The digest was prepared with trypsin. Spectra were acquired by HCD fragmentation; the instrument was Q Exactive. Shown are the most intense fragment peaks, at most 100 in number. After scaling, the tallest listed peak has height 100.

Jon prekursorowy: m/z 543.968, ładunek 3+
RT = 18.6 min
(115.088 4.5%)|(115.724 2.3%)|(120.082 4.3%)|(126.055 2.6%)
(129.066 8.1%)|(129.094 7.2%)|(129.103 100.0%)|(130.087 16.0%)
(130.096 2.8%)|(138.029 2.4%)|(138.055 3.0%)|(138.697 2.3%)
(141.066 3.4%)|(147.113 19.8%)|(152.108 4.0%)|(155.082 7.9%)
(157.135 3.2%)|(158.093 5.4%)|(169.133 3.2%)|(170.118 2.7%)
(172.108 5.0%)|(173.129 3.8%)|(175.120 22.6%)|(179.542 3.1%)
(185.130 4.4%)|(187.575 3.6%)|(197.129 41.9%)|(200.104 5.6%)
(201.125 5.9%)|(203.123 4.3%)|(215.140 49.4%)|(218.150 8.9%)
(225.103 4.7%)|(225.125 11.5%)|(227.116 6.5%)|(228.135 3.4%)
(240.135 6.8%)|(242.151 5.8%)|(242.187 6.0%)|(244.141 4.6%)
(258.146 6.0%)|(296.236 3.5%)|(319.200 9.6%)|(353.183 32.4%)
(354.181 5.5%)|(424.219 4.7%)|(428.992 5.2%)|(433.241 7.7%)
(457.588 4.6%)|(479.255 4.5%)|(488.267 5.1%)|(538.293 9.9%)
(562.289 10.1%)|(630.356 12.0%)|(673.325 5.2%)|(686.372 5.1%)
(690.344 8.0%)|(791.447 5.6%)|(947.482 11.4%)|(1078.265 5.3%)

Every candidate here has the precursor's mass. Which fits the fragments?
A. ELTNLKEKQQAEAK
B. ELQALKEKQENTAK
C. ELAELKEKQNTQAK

ELQALKEKQENTAK, option B.

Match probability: 99%
Fragment matches: 129.103 -> y1-H2O, 130.087 -> y1-NH3, 147.113 -> y1, 201.125 -> y2-NH3, 215.140 -> a2, 218.150 -> y2, 225.125 -> b2-H2O, 319.200 -> y3, 353.183 -> b3-H2O, 424.219 -> b4-H2O, 433.241 -> y4, 538.293 -> y9++, 562.289 -> y5, 630.356 -> y11++, 673.325 -> y6-NH3, 690.344 -> y6, 947.482 -> y8